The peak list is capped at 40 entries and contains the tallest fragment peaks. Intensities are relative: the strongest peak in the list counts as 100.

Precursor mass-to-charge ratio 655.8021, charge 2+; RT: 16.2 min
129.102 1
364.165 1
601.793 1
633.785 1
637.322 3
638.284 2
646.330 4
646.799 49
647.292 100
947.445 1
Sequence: QPYRC[+57.0215]IEC[+57.0215]GK
Confidence in the match: 60%
What each peak is: y_1-H2O = 129.102; y_3 = 364.165; p-H2O 2+ = 646.799; p-NH3 2+ = 647.292; b_7 = 947.445

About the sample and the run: Spectra were acquired by HCD fragmentation. Source: synthetic peptides.